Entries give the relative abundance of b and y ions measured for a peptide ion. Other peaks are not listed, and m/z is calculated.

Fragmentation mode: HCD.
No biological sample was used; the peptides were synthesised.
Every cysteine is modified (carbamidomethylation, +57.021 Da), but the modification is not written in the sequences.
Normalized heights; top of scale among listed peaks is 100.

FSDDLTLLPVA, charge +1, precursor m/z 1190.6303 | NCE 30
189.123 | 6 "y2+"
235.108 | 15 "b2+"
286.176 | 84 "y3+"
350.135 | 12 "b3+"
399.260 | 45 "y4+"
465.162 | 100 "b4+"
578.246 | 65 "b5+"
679.293 | 51 "b6+"
792.377 | 83 "b7+"
905.461 | 31 "b8+"

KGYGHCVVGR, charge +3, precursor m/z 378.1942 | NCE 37
136.074 | 35 "immonium Y"
175.119 | 55 "y1+"
232.140 | 23 "y2+"
272.137 | 5 "b5++"
331.209 | 55 "y3+"
364.187 | 24 "y6++"
392.698 | 10 "y7++"
406.208 | 6 "b4+"
430.277 | 53 "y4+"
474.229 | 1 "y8++"
502.740 | 5 "y9++"
543.267 | 8 "b5+"
590.308 | 100 "y5+"
727.367 | 11 "y6+"
784.388 | 22 "y7+"

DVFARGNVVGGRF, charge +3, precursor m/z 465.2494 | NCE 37
166.086 | 15 "y1+"
215.103 | 13 "b2+"
322.187 | 1 "y2+"
362.171 | 2 "b3+"
379.209 | 3 "y3+"
436.230 | 50 "y4+"
481.270 | 4 "y9++"
508.270 | 7 "b10++"
516.789 | 93 "y10++"
535.299 | 24 "y5+"
590.323 | 100 "y11++"
634.367 | 3 "y6+"
646.331 | 5 "b6+"
748.410 | 2 "y7+"
760.374 | 13 "b7+"
805.432 | 9 "y8+"
859.442 | 6 "b8+"
1015.532 | 2 "b10+"

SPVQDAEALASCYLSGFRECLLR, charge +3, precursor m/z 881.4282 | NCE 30
175.119 | 16 "y1+"
185.092 | 57 "b2+"
284.160 | 36 "b3+"
412.219 | 27 "b4+"
527.246 | 27 "b5+"
561.318 | 3 "y4+"
569.295 | 5 "y9++"
598.283 | 11 "b6+"
690.360 | 3 "y5+"
707.369 | 5 "y11++"
727.326 | 10 "b7+"
787.384 | 8 "y12++"
798.363 | 8 "b8+"
830.900 | 24 "y13++"
866.419 | 52 "y14++"
922.961 | 36 "y15++"
958.479 | 65 "y16++"
993.530 | 11 "y7+"
1023.001 | 49 "y17++"
1058.519 | 67 "y18++"
1116.033 | 100 "y19++"
1137.583 | 5 "y9+"
1180.062 | 70 "y20++"
1229.596 | 27 "y21++"

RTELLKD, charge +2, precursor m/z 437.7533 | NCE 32
134.045 | 3 "y1+"
262.140 | 24 "y2+"
375.224 | 2 "y3+"
387.199 | 30 "b3+"
500.283 | 66 "b4+"
613.367 | 100 "b5+"
741.462 | 3 "b6+"

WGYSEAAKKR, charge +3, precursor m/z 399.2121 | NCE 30
175.119 | 25 "y1+"
216.158 | 4 "y3++"
244.108 | 3 "b2+"
251.677 | 7 "y4++"
287.195 | 27 "y5++"
303.214 | 19 "y2+"
351.716 | 11 "y6++"
395.233 | 59 "y7++"
431.309 | 22 "y3+"
476.764 | 25 "y8++"
502.346 | 33 "y4+"
505.275 | 100 "y9++"
573.383 | 36 "y5+"
702.426 | 15 "y6+"
789.458 | 38 "y7+"

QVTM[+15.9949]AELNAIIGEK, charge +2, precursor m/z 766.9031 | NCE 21
147.113 | 12 "y1+"
228.134 | 50 "b2+"
329.182 | 12 "b3+"
333.177 | 81 "y3+"
446.261 | 50 "y4+"
476.217 | 12 "b4+"
547.254 | 12 "b5+"
559.345 | 19 "y5+"
602.816 | 19 "y11++"
630.382 | 19 "y6+"
653.340 | 100 "y12++"
676.297 | 12 "b6+"
744.425 | 44 "y7+"
789.381 | 6 "b7+"
857.509 | 50 "y8+"
986.552 | 44 "y9+"
1057.589 | 44 "y10+"
1087.545 | 12 "b10+"
1200.629 | 6 "b11+"
1204.624 | 19 "y11+"
1305.672 | 56 "y12+"

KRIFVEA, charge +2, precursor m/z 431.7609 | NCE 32
219.098 | 6 "y2+"
273.182 | 15 "b4++"
285.203 | 17 "b2+"
322.716 | 14 "b5++"
387.237 | 18 "b6++"
398.287 | 12 "b3+"
545.356 | 85 "b4+"
644.424 | 100 "b5+"
734.420 | 9 "y6+"
773.467 | 39 "b6+"